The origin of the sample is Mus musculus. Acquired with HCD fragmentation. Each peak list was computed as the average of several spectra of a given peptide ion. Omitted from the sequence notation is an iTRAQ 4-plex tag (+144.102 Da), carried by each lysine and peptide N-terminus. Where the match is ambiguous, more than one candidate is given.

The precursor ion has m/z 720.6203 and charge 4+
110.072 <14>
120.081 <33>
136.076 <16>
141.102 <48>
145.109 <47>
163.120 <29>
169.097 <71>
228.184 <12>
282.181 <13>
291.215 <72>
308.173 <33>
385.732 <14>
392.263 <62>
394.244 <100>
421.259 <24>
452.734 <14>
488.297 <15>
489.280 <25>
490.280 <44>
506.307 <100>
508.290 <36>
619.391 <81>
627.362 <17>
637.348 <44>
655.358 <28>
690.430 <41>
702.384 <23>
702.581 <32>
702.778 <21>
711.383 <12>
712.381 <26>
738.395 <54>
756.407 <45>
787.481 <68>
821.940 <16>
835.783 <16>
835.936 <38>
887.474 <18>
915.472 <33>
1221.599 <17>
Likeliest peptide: YLSFTPPEKDGFPSGT[Phospho]PALNTK - uncertain, 60% or YLSFTPPEKDGFPS[Phospho]GTPALNTK - uncertain, 40%
The site of the modification is ambiguous.
Protein match: Serine/threonine-protein kinase PAK 2 (Pak2, Q8CIN4) | Protein positions: 139-160
Annotated peaks (first sequence): 120.081 Imm-F, 136.076 Imm-Y, 141.102 int(PA-CO), 145.109 intact tag, 169.097 int(PA), 282.181 int(PAL), 291.215 y1, 308.173 b1, 385.732 y6-NH3^2, 392.263 y2, 394.244 y6^2, 421.259 b2, 488.297 y3-H2O, 489.280 y3-NH3, 490.280 b3-H2O, 506.307 y3, 508.290 b3, 619.391 y4, 627.362 a4, 637.348 b4-H2O, 655.358 b4, 690.430 y5, 711.383 int(PPEKD), 738.395 b5-H2O, 756.407 b5, 787.481 y6, 835.936 b12^2, 1221.599 y20-NH3^2